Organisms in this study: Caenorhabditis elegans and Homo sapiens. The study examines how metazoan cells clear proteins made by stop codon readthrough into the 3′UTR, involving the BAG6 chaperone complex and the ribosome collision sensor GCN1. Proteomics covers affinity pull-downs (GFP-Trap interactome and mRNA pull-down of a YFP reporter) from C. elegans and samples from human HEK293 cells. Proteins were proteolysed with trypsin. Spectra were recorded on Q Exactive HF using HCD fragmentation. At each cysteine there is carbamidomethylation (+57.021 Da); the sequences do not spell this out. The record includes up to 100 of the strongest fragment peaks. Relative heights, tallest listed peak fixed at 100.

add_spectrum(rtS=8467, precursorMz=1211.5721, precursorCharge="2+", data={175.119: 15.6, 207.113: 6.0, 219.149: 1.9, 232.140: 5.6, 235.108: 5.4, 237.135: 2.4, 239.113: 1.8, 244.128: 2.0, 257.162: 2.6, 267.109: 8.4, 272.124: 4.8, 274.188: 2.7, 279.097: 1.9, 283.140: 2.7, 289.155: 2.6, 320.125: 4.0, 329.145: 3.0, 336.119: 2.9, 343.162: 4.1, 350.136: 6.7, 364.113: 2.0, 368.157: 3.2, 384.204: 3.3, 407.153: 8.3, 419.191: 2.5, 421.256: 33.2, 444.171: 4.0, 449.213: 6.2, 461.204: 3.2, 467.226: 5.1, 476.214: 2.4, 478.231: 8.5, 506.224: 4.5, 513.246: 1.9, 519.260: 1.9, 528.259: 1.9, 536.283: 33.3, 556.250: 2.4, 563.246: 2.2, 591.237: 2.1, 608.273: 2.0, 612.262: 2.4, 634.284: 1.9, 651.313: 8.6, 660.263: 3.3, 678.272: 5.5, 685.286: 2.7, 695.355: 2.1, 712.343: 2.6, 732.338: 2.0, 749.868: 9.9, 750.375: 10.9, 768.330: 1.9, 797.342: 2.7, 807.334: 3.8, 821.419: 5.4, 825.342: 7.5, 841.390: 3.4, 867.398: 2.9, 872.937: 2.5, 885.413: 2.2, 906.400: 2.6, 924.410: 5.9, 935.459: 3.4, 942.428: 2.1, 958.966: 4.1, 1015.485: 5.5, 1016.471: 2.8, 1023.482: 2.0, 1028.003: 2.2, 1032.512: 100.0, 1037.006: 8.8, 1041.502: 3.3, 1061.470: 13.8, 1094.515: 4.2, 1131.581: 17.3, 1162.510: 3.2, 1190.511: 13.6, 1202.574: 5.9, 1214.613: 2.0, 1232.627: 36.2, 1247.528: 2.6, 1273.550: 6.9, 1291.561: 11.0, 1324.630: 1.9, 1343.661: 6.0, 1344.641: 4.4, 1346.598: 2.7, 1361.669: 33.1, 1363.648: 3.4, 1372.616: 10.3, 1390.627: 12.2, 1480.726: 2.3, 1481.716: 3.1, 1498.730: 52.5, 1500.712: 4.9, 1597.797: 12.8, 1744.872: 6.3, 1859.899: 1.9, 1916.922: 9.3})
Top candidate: AYDGVGDFVHETVPNAVDDFVR (confident)
Chemical formula: C108H156N28O36
Share of listed intensity explained: 88%
Bonds covered: 20 of 21
Measured neutral mass: 2421.130 Da
Residues the ladder does not order: A1-Y2
Peak annotations: y1 = 175.119, y2 = 274.188, y3 = 421.256, y4 = 536.283, y5 = 651.313, y6 = 750.375, y7 = 821.419, y8 = 935.459, y9 = 1032.512, y10 = 1131.581, y11 = 1232.627, y12 = 1361.669, y13 = 1498.730, y13++ = 749.868, y14 = 1597.797, y15 = 1744.872, y15++ = 872.937, y16 = 1859.899, y17 = 1916.922, y17++ = 958.966, y19++ = 1037.006, y20++ = 1094.515, b2 = 235.108, b3 = 350.136, b4 = 407.153, b5 = 506.224, b6 = 563.246, b7 = 678.272, b8 = 825.342, b9 = 924.410, b10 = 1061.470, b11 = 1190.511, b12 = 1291.561, b13 = 1390.627, y2-NH3 = 257.162, y4-NH3 = 519.260, y5-NH3 = 634.284, y9-NH3 = 1015.485, y11-H2O = 1214.613, y12-H2O = 1343.661, y12-NH3 = 1344.641, y13-H2O = 1480.726, y13-NH3 = 1481.716, y19-H2O++ = 1028.003, b7-H2O = 660.263, b8-H2O = 807.334, b9-H2O = 906.400, b12-H2O = 1273.550, b13-H2O = 1372.616, a2 = 207.113, a5 = 478.231, a8 = 797.342, a11 = 1162.510, p-H2O++ = 1202.574, VH internal = 237.135, HE-CO internal = 239.113, HE internal = 267.109, DGV internal = 272.124, YD internal = 279.097, PNA internal = 283.140, GDF internal = 320.125, DGVG internal = 329.145, YDG internal = 336.119, HET internal = 368.157, FVH internal = 384.204, VGDF internal = 419.191, VHET internal = 467.226, FVHE internal = 513.246, PNAVDD internal = 612.262